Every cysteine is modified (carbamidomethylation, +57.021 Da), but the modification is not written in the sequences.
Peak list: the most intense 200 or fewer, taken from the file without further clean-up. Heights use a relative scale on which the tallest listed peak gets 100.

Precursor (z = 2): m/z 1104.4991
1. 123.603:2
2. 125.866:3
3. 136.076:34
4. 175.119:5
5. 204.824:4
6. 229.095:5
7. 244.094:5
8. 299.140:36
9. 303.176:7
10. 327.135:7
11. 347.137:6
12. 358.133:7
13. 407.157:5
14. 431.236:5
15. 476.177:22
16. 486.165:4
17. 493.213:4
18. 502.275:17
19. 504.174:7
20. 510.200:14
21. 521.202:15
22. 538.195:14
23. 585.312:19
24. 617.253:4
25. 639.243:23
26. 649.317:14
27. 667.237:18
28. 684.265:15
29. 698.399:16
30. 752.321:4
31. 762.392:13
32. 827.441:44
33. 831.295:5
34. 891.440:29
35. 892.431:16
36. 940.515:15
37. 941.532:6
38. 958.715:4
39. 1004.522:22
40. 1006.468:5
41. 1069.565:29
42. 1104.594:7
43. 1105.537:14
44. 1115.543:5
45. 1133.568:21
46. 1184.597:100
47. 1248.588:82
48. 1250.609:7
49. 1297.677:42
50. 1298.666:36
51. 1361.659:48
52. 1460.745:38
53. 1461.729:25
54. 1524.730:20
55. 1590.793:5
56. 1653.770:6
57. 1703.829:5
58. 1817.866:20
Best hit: YYGGNEYIDEIEIM(+15.99)AQQR - 0.99
Mods: oxidation on M14
Elemental formula: C96H142N24O34S
Monoisotopic mass: 2206.9841 Da
Precursor error: -0.2 ppm
Share of listed intensity explained: 77%
Organism: Trichoplusia ni
Neutral mass: 2206.984 Da
Marked peaks: 175.12 = y(1); 303.18 = y(2); 431.24 = y(3); 502.28 = y(4); 649.32 = y(5); 762.39 = y(6); 891.44 = y(7); 1004.52 = y(8); 1133.57 = y(9); 1248.59 = y(10); 1361.66 = y(11); 1524.73 = y(12); 1653.77 = y(13); 327.14 = b(2); 684.27 = b(6); 585.31 = y(5)-CH4SO; 698.40 = y(6)-CH4SO; 827.44 = y(7)-CH4SO; 940.52 = y(8)-CH4SO; 1069.57 = y(9)-CH4SO; 1115.54 = y(9)-H2O; 1184.60 = y(10)-CH4SO; 1297.68 = y(11)-CH4SO; 1460.75 = y(12)-CH4SO; 1703.83 = y(14)-CH4SO; 1817.87 = y(16)-CH4SO; 538.20 = b(5)-NH3; 667.24 = b(6)-NH3; 299.14 = a(2); 229.10 = int GGN; 244.09 = int NE; 347.14 = int M(+15.99)AQ; 358.13 = int GGNE; 407.16 = int NEY; 136.08 = immonium Y

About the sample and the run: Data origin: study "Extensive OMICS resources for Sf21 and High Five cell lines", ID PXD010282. The study's record names Spodoptera frugiperda and Trichoplusia ni. The digesting enzyme was trypsin. Multiply charged fragments may be listed at their singly charged m/z, since the data were charge-deconvoluted.